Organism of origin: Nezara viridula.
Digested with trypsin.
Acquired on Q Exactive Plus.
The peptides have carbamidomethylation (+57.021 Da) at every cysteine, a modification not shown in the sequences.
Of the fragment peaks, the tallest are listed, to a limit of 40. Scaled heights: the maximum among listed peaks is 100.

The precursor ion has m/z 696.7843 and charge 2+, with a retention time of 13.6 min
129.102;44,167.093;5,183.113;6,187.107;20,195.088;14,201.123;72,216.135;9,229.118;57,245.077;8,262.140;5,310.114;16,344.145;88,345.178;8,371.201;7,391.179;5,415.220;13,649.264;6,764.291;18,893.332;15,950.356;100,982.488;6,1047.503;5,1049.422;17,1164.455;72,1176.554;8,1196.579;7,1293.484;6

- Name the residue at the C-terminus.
  K, lysine.

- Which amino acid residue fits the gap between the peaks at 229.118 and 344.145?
  The step is 115.027; aspartate (D) has residue mass 115.027 and matches it.

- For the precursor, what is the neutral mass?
  Neutral mass: 1391.554 Da; formula: (m/z − 1.00728) × 2.

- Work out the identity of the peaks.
  262.14 [y(2)], 391.18 [y(3)], 649.26 [y(5)], 764.29 [y(6)], 893.33 [y(7)], 950.36 [y(8)], 1049.42 [y(9)], 1164.46 [y(10)], 1293.48 [y(11)], 229.12 [b(2)], 344.15 [b(3)], 129.10 [y(1)-18], 201.12 [a(2)], 245.08 [int ED]

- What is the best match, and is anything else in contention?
  VEDVGEDEEEDK
Estimated confidence: near certain

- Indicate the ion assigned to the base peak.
  m/z 950.356 is due to y(8), that is, the last 8 residues (GEDEEEDK), charge 1+.

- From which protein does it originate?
  Heat shock protein 83 (NEZAVI_LOCUS10328, A0A9P0HG98), residues 246 to 257.

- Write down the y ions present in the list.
  y2, y3, y5, y6, y7, y8, y9, y10 and y11.